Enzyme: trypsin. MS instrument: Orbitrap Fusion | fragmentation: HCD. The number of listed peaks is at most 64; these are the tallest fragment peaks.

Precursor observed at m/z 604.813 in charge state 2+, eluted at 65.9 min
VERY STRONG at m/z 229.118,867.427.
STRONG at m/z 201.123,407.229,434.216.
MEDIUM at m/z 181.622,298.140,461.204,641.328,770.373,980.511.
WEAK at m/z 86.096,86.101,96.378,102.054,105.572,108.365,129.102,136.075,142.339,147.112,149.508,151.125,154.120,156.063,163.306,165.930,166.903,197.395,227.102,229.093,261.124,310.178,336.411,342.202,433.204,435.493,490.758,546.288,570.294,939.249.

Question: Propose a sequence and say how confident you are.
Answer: VELPEAYPYK [99%]

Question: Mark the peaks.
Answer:
229.118	b2
867.427	y7
407.229	y3
201.123	a2
434.216	y7 2+
980.511	y8
770.373	y6
298.140	int. PEA
641.328	y5
461.204	int. PEAY
86.096	L/I immonium
490.758	y8 2+
570.294	y4
147.112	y1
342.202	b3
261.124	int. YP
310.178	y2
227.102	int. PE
136.075	Y immonium
129.102	y1-H2O
102.054	E immonium

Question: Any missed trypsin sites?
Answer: There are none.

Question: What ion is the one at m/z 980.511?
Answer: Peak m/z 980.511 -> y8: the last 8 residues (LPEAYPYK), charge 1+.

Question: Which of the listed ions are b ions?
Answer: b2 and b3.

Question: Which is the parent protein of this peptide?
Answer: Ubiquitin-conjugating enzyme E2 6 (UBC6, P42750), residues 53 to 62; the same sequence is also encoded elsewhere (other genes: 1).